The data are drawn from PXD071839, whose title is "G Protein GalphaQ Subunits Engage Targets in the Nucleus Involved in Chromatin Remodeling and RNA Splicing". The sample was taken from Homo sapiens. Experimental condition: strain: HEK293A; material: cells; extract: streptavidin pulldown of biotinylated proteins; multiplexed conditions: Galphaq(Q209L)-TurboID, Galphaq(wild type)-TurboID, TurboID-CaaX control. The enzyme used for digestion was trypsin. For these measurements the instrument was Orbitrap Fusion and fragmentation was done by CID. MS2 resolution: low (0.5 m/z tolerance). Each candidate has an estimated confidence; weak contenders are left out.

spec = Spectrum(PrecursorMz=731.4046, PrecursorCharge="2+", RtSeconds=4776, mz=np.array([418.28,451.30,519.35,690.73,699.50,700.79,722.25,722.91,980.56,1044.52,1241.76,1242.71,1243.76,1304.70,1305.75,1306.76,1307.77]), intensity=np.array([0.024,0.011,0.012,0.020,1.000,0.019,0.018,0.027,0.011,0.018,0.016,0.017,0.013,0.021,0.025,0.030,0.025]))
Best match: [TMTpro]-LTM[Oxidation]AC[Carbamidomethyl]NK[TMTpro] (prob. 70%) or [TMTpro]-ITEM[Oxidation]SEK[TMTpro] (prob. 20%)
More than one sequence is compatible with the scan.
Measured neutral mass: 1460.795 Da
Ions assigned (best match):
451.30,y1
418.28,b1
519.35,b2